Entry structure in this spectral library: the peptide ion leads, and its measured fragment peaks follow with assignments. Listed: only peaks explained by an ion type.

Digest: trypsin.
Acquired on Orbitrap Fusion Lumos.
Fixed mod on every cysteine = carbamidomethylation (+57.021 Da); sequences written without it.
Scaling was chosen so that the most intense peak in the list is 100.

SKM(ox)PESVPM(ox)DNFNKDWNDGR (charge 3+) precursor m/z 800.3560
175.118 ... 29 [y1+]
198.123 ... 10 [b2-H2O+]
199.108 ... 22 [b2-NH3+]
216.134 ... 100 [b2+]
227.103 ... 32 [internal PE]
232.140 ... 77 [y2+]
245.095 ... 16 [internal M(ox)P]
296.123 ... 39 [internal PES-H2O]
299.171 ... 44 [b3-CH4SO+]
314.135 ... 56 [internal PES]
360.121 ... 8 [internal PM(ox)D]
363.171 ... 30 [b3+]
413.203 ... 12 [internal PESV]
461.212 ... 11 [y4+]
633.296 ... 9 [y10++]
647.290 ... 72 [y5+]
762.315 ... 39 [y6+]
775.356 ... 9 [b7+]
780.844 ... 64 [y13-CH4SO++]
812.843 ... 45 [y13++]
987.432 ... 18 [y8-NH3+]
1004.455 ... 28 [y8+]
1018.936 ... 18 [y17++]
1151.529 ... 12 [y9+]
1265.562 ... 30 [y10+]
1380.596 ... 12 [y11+]
1560.675 ... 58 [y13-CH4SO+]
1624.684 ... 23 [y13+]
Conf.: very strong

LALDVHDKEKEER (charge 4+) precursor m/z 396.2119
157.133 ... 100 [a2+]
175.119 ... 36 [y1+]
185.128 ... 25 [b2+]
237.135 ... 11 [internal VH]
253.093 ... 30 [internal HD]
300.157 ... 10 [internal ALD]
304.162 ... 33 [y2+]
352.162 ... 17 [internal DVH]
409.723 ... 12 [y6++]
433.203 ... 22 [y3+]
535.765 ... 85 [y8++]
561.302 ... 23 [y4+]
585.299 ... 22 [y9++]
642.813 ... 70 [y10++]
690.339 ... 33 [y5+]
699.354 ... 14 [y11++]
818.435 ... 35 [y6+]
933.462 ... 62 [y7+]
Conf.: very strong

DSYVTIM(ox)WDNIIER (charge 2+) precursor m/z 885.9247
159.092 ... 29 [imm(W)]
175.119 ... 48 [y1+]
304.164 ... 11 [y2+]
348.119 ... 80 [b3-H2O+]
366.130 ... 38 [b3+]
417.245 ... 14 [y3+]
470.259 ... 39 [internal NIIE]
548.236 ... 21 [b5-H2O+]
566.244 ... 10 [b5+]
644.373 ... 62 [y5+]
759.400 ... 39 [y6+]
945.478 ... 66 [y7+]
1028.517 ... 75 [y8-CH4SO+]
1092.517 ... 62 [y8+]
1141.604 ... 43 [y9-CH4SO+]
1205.599 ... 28 [y9+]
1242.647 ... 100 [y10-CH4SO+]
1306.642 ... 69 [y10+]
1341.712 ... 20 [y11-CH4SO+]
Conf.: very strong

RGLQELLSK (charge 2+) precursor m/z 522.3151
101.071 ... 8 [imm(Q)]
102.055 ... 9 [imm(E)]
129.102 ... 100 [y1-H2O+]
130.086 ... 25 [y1-NH3+]
147.113 ... 52 [y1+]
199.181 ... 43 [internal LL-CO]
201.124 ... 14 [internal LS]
216.135 ... 26 [y2-H2O+]
227.176 ... 20 [internal LL]
234.145 ... 85 [y2+]
292.662 ... 12 [b5++]
347.230 ... 18 [y3+]
349.204 ... 8 [b6++]
455.273 ... 11 [b4+]
460.314 ... 9 [y4+]
513.309 ... 20 [prec-H2O++]
513.803 ... 17 [prec-NH3++]
556.324 ... 7 [a5+]
584.316 ... 88 [b5+]
669.403 ... 18 [a6+]
680.372 ... 7 [b6-NH3+]
697.400 ... 96 [b6+]
782.489 ... 63 [a7+]
810.484 ... 100 [b7+]
869.520 ... 16 [a8+]
879.504 ... 10 [b8-H2O+]
897.516 ... 43 [b8+]
Conf.: very strong

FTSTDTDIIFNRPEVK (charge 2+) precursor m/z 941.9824
221.128 ... 61 [a2+]
231.112 ... 36 [b2-H2O+]
246.181 ... 23 [y2+]
249.123 ... 33 [b2+]
318.143 ... 26 [b3-H2O+]
472.276 ... 23 [y4+]
628.377 ... 15 [y5+]
742.419 ... 37 [y6+]
872.467 ... 14 [y7-NH3+]
889.488 ... 90 [y7+]
890.492 ... 100 [y7+ isotope]
1002.572 ... 73 [y8+]
1115.657 ... 40 [y9+]
1230.681 ... 26 [y10+]
1331.734 ... 16 [y11+]
Conf.: very strong